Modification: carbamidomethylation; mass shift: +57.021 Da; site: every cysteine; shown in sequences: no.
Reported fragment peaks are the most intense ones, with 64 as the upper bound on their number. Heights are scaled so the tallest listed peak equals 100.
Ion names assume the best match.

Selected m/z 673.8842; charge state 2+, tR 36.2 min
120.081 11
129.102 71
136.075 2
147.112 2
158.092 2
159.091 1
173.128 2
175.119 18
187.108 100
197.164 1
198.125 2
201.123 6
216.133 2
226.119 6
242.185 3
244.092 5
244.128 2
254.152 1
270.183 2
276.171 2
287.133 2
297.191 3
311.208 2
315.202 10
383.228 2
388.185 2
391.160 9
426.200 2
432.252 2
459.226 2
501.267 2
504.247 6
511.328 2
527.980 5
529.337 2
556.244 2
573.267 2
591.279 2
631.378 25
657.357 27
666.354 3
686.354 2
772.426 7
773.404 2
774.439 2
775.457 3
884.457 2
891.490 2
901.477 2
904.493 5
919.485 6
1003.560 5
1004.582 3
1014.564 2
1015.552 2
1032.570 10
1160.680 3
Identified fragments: 187.108 = y2 +PA, 315.202 = y3 +K, 216.133 = b2 +KS, 529.337 = b5 +LSI, 772.426 = b7 +NE, 919.485 = b8 +F, 1032.570 = b9 +L, 1160.680 = b10 +K, 297.191 = y3-H2O, 501.267 = y9-NH3^2+, 198.125 = b2-H2O, 311.208 = b3-H2O, 511.328 = b5-H2O, 901.477 = b8-H2O, 1014.564 = b9-H2O, 1015.552 = b9-NH3, 891.490 = a8, 1004.582 = a9, 173.128 = int SL-CO, 201.123 = int SL, 242.185 = int LK, 244.092 = int NE, 391.160 = int NEF, 504.247 = int INEF, 120.081 = immonium F
Candidates:
  KSLSINEFLKPA (99%)
Modifications: none
Calculated monoisotopic mass: 1345.7606 Da
Precursor mass error: -5.0 ppm
Explained intensity: 50%
Cleavages seen: 6 of 11
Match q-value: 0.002
Cleavage: one end was not made by the enzyme

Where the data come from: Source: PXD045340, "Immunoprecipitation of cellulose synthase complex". In terms of species, the sample is from Arabidopsis thaliana. Recorded for this sample: material: seedlings; genotype: expressing LTi6b-GFP; treatment: control bait LTi6b-GFP; time: 10 days old; extract: GFP-Trap immunoprecipitation, on-bead trypsin digest. Enzyme: trypsin. The spectra come from Q Exactive, and fragmentation was by HCD.